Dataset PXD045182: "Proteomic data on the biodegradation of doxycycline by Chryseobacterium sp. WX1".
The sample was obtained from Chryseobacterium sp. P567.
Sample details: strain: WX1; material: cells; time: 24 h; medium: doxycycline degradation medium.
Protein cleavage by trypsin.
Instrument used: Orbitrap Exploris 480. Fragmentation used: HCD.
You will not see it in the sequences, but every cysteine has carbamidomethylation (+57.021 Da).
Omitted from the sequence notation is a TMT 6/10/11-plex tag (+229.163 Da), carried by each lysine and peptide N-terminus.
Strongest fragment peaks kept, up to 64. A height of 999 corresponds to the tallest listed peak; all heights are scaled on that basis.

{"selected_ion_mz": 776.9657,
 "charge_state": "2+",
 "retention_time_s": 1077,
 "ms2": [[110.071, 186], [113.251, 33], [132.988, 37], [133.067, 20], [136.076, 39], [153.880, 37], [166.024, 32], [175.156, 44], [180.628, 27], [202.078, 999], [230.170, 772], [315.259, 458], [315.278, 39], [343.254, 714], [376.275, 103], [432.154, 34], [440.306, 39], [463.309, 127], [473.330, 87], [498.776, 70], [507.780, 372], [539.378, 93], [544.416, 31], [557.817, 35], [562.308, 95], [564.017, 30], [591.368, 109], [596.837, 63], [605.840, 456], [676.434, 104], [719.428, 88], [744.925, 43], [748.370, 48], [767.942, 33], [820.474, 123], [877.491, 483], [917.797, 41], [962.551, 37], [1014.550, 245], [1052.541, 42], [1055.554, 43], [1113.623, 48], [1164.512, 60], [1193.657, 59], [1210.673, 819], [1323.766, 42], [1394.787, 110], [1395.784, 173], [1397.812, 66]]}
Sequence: IPVHGTQQSK, probability 99%
Formula: C63[13C]8H119N17[15N]2O19
Monoisotopic mass: 1551.9139 Da
Precursor error: +1.9 ppm
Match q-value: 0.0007
Measured neutral mass: 1551.917 Da
Termini: one end was not made by the enzyme
Order not shown by the fragments: none
Ions assigned:
mz,ion
1210.673,y9
230.170,cleaved tag
343.254,b1
877.491,y6
315.259,a1
605.840,y9++
507.780,y7++
1014.550,y7
110.071,immonium H
463.309,y2
820.474,y5
591.368,y3
676.434,b4
376.275,y1
539.378,b3
719.428,y4
498.776,y7-H2O++
596.837,y9-H2O++
1193.657,y9-NH3
1113.623,y8
440.306,b2
962.551,b7